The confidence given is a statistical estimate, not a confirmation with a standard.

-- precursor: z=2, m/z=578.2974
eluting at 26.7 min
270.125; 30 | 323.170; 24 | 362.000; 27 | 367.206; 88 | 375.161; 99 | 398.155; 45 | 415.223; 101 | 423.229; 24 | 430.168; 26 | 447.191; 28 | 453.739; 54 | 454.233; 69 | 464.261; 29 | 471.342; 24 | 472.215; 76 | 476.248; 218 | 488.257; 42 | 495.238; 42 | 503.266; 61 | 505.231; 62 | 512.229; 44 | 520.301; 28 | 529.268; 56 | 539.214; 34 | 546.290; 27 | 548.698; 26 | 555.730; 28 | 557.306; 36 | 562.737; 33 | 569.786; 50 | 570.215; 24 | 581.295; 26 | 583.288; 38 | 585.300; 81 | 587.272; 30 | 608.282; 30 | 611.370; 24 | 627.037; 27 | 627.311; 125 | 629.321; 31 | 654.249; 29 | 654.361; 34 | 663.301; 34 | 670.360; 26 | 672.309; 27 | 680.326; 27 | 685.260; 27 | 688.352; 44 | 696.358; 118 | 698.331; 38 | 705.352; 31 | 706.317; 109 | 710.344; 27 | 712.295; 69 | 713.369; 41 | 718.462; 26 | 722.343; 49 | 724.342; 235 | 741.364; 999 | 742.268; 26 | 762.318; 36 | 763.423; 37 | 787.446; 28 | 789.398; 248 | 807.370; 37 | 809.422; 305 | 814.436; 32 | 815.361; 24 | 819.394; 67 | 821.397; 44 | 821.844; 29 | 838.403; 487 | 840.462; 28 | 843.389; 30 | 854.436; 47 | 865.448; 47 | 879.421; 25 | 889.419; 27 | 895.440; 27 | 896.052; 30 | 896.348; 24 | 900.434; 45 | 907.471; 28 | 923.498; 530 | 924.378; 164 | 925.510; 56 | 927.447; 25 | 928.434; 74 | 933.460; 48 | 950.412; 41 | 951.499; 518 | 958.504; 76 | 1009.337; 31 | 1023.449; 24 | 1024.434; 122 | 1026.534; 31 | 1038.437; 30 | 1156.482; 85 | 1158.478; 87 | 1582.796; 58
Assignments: 415.223 -> y3, 529.268 -> y4, 789.398 -> y6, 367.206 -> b3, 464.261 -> b4, 627.311 -> b5, 741.364 -> b6, 838.403 -> b7, 951.499 -> b8, 476.248 -> b8(2+), 512.229 -> y4-NH3, 505.231 -> y8-H2O(2+), 724.342 -> b6-NH3, 821.397 -> b7-NH3, 933.460 -> b8-H2O, 713.369 -> a6, 923.498 -> a8, 569.786 -> p-NH3(2+), 375.161 -> int PYN, 472.215 -> int PYNP, 585.300 -> int PYNPL
Candidate: KTHPYNPLW [secure]
PTMs: none
Formula: C56H78N14O13
Calculated monoisotopic mass: 1154.5873 Da
Error: -6.1 ppm
Explained intensity: 54%
Bond coverage: 6 of 8
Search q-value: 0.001

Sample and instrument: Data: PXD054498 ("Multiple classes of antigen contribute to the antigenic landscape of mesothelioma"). Sample origin: Homo sapiens. Recorded for this sample: material: pleural effusion cells; clinical group: epithelioid malignant pleural mesothelioma; extract: HLA class I peptides (W6/32 immunoprecipitation). Note that the peptides were measured with no protease digestion. MS instrument: Bruker Daltonics timsTOF series.